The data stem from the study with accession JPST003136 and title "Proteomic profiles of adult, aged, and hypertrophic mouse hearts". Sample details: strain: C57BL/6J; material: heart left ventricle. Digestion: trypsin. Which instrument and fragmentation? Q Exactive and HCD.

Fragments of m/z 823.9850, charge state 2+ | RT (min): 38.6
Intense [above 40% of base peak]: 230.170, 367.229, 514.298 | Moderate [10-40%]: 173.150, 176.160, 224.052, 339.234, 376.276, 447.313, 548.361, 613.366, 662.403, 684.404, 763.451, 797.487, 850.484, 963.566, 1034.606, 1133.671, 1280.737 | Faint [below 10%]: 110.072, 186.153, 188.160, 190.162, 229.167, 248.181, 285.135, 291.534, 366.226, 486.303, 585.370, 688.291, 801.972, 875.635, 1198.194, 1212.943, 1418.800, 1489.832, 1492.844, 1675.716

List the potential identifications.
(+229.16)-HFVALSTNTAK(+229.16)
Conf.: 99%

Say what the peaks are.
imm. H (110.072), cleaved tag (230.170), a1 (339.234), b1 (367.229), y1 (376.276), y2 (447.313), a2 (486.303), b2 (514.298), y3 (548.361), a3 (585.370), b3 (613.366), y4 (662.403), b4 (684.404), y5 (763.451), b5 (797.487), y6 (850.484), y7 (963.566), y8 (1034.606), y9 (1133.671), y10 (1280.737)

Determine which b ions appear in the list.
b1, b2, b3, b4 and b5.

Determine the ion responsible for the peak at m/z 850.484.
At m/z 850.484: y6, corresponding to the last 6 residues (STNTAK), charge 1+.